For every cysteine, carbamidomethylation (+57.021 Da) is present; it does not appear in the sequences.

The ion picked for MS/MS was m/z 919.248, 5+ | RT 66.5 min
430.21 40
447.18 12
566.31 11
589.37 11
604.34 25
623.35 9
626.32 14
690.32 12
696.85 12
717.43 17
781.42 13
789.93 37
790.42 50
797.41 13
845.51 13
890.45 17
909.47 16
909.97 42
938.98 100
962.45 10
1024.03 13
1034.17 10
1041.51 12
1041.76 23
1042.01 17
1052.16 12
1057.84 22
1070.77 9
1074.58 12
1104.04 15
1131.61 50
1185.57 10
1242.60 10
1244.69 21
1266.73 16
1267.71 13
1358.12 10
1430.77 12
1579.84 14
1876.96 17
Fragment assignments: 604.34: y5, 717.43: y6, 845.51: y7, 1074.58: y9, 1131.61: y10, 566.31: y10++, 1244.69: y11, 1430.77: y12, 797.41: y13++, 890.45: y15++, 1876.96: y16, 938.98: y16++, 626.32: y16+++, 1024.03: y18++, 1104.04: y19++, 1185.57: y20++, 1242.60: y21++, 962.45: y25+++, 1034.17: y27+++, 1057.84: y28+++, 430.21: b3, 690.32: b5, 1358.12: b24++, 447.18: int PGEY
First choice: KWDPYKQGFGNVATNTDGKNYCGLPGEYWLGNDKISQLTR at M+1
Reliability: 75%
Lower-ranked matches: none close
Precursor neutral mass: 4591.204 Da (M+1 peak)

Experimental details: Sampled organism(s): Homo sapiens. Experimental condition: material: urine; method: MStern blot, Q Exactive, 75 min gradient, DDA. The protein sample was treated with trypsin for digestion. The method of fragmentation was HCD.